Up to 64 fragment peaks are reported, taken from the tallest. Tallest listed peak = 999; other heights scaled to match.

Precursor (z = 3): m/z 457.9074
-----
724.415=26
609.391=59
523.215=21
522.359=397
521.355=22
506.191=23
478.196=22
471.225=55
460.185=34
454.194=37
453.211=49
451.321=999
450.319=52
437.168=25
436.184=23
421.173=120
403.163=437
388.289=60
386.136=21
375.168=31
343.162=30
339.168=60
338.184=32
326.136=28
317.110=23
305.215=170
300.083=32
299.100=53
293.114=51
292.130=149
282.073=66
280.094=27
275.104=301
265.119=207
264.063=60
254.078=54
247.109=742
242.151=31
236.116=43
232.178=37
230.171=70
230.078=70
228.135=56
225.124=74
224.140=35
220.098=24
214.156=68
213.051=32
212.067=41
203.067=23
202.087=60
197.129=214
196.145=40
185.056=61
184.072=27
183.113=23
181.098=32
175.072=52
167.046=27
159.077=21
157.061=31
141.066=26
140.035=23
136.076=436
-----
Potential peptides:
#1 EYQLNDSAK(+304.21) [near certain]
PTMs: a TMTpro tag on K9; Mass error: +0.1 ppm; Explained intensity: 62%; Backbone bonds with an ion: 6 of 8; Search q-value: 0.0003; Source protein: Guanine nucleotide-binding protein G(o) subunit alpha (Gnao1, P18872); Protein's organism: Mus musculus; Order taken from the database: E1-Y2, L4-N5
Matched peaks:
-----
724.415=26 (y4+)
609.391=59 (y3+)
523.215=21 (none)
522.359=397 (y2+)
521.355=22 (none)
506.191=23 (none)
478.196=22 (none)
471.225=55 (internal QLND)
460.185=34 (none)
454.194=37 (none)
453.211=49 (none)
451.321=999 (y1+)
450.319=52 (none)
437.168=25 (none)
436.184=23 (none)
421.173=120 (b3+)
403.163=437 (b3-H2O+)
388.289=60 (none)
386.136=21 (none)
375.168=31 (none)
343.162=30 (internal LND)
339.168=60 (none)
338.184=32 (none)
326.136=28 (none)
317.110=23 (internal NDS)
305.215=170 (whole tag)
300.083=32 (none)
299.100=53 (internal NDS-H2O)
293.114=51 (b2+)
292.130=149 (internal YQ)
282.073=66 (none)
280.094=27 (none)
275.104=301 (b2-H2O+)
265.119=207 (a2+)
264.063=60 (none)
254.078=54 (none)
247.109=742 (none)
242.151=31 (internal QL)
236.116=43 (none)
232.178=37 (none)
230.171=70 (none)
230.078=70 (internal ND)
228.135=56 (internal LN)
225.124=74 (none)
224.140=35 (none)
220.098=24 (none)
214.156=68 (internal QL-CO)
213.051=32 (none)
212.067=41 (none)
203.067=23 (internal DS)
202.087=60 (none)
197.129=214 (none)
196.145=40 (none)
185.056=61 (internal DS-H2O)
184.072=27 (none)
183.113=23 (none)
181.098=32 (none)
175.072=52 (internal DS-CO)
167.046=27 (none)
159.077=21 (internal SA)
157.061=31 (none)
141.066=26 (internal SA-H2O)
140.035=23 (none)
136.076=436 (Y immonium)
-----

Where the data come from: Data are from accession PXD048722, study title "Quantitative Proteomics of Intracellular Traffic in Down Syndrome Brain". In terms of species, the sample is from Mus musculus. The study asks whether chronic fluoxetine treatment in young adulthood changes the synaptic proteome of the cerebral cortex in the Ts65Dn Down syndrome mouse model compared with euploid littermates. Male trisomic and euploid mice received fluoxetine or water from 28 to 88 days of age (4 per group), and synaptic fractions were compared by multiplexed quantitative proteomics. Recorded for this sample: strain: Ts65Dn x B6C3F1 offspring; material: cerebral cortex synaptic fraction; extract: Triton-insoluble synaptic fraction. Digestion protease: trypsin. The mass spectrometer was Orbitrap Fusion.